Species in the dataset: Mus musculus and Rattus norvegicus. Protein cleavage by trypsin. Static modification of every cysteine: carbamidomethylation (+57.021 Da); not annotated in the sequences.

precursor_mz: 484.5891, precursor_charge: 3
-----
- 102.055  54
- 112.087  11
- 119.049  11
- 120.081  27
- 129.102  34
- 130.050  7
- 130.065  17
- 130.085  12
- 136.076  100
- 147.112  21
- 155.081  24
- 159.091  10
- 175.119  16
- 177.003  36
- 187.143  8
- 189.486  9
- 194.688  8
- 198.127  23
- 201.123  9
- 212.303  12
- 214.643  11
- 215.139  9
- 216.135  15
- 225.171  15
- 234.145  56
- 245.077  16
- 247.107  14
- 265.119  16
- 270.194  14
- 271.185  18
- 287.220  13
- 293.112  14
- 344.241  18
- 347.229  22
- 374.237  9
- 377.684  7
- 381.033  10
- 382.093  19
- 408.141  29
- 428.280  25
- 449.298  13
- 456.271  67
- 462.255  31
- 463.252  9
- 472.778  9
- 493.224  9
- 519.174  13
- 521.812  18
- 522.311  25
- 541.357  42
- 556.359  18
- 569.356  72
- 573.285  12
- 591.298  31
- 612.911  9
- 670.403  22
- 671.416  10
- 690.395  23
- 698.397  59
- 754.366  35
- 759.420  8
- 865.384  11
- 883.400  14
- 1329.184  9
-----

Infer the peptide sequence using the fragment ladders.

A neutral mass of 1450.745 Da follows from the precursor at m/z 484.5891 with charge 3+.

y ladder, starting at 19.018 for water plus a proton, read from the C-terminus:
y1 147.112: +128.094 = K
y2 234.145: +87.033 = S
y3 347.229: +113.084 = L/I
y4 462.255: +115.026 = D
y5 591.298: +129.043 = E
y6 754.366: +163.068 = Y
y7 883.400: +129.034 = E
How far from the last y ion to MH+? 568.35 = a gap, not read here

b ladder (N-terminus first), start = proton (1.007):
b2 270.194: +269.187 = possibly L/I + R
b3 456.271: +186.077 = W
b4 569.356: +113.085 = L/I
b5 698.397: +129.041 = E

That gives <269.187>WLEYEDLSK; these steps do not settle the rest. L = Leu or Ile.

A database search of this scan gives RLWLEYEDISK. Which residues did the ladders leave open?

269.187 = RL (calculated 269.185)
Its calculated mass is 1450.746 Da, and the precursor gives 1450.745.

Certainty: confident, 99%
Assignments: Y immonium (136.076) | b_4 (569.356) | b_3 (456.271) | b_5 (698.397) | y_2 (234.145) | E immonium (102.055) | a_4 (541.357) | y_6 (754.366) | y_1-H2O (129.102) | y_5 (591.298) | y_4 (462.255) | internal YED (408.141) | a_3 (428.280) | y_3 (347.229) | a_5 (670.403) | y_1 (147.112) | internal EY-CO (265.119) | internal ED (245.077) | y_2-H2O (216.135) | b_2 (270.194) | internal EY (293.112) | y_7 (883.400) | y_1-NH3 (130.085) | y_5-H2O (573.285) | R-NH3 immonium (112.087) | W immonium (159.091) | internal IS (201.123) | y_6(2+) (377.684)